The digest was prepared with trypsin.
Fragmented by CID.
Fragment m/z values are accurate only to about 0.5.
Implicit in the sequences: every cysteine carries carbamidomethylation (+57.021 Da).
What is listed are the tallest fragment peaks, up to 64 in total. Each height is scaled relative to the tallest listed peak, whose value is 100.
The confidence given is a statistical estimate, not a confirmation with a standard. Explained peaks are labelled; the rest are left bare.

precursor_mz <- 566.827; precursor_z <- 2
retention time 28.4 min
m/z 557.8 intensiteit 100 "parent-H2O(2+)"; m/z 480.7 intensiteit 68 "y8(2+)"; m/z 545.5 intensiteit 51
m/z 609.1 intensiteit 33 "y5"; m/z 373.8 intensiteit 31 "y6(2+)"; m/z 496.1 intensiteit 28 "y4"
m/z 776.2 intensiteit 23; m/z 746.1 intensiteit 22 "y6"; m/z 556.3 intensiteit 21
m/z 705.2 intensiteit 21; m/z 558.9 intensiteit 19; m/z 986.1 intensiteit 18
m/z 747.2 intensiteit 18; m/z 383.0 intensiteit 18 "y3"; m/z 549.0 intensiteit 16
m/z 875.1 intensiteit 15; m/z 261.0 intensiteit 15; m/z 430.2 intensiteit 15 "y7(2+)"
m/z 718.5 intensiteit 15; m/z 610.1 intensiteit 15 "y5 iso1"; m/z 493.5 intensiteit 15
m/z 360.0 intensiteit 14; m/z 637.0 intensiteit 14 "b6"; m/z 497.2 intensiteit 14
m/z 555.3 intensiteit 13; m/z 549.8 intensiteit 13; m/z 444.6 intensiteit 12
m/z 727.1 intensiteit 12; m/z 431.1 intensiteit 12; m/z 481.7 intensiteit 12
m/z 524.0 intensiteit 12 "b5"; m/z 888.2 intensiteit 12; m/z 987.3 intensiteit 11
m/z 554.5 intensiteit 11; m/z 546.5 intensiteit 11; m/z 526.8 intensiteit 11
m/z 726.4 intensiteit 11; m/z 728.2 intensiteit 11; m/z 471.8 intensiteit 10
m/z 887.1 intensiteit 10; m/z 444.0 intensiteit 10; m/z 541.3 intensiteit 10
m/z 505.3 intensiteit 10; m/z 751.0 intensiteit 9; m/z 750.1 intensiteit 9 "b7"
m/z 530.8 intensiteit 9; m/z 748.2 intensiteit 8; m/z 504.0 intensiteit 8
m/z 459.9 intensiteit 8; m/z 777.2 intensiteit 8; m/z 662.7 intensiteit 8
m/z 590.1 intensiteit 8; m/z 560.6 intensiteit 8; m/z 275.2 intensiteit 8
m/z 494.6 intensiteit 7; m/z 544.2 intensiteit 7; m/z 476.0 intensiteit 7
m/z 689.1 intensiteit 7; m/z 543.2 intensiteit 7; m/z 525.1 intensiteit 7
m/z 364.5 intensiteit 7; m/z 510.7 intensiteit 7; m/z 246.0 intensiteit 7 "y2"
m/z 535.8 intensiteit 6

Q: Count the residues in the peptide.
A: The peptide is 10 residues long.

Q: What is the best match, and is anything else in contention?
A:
- GDTLHIIHVK | very high

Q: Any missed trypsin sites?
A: Count: 0.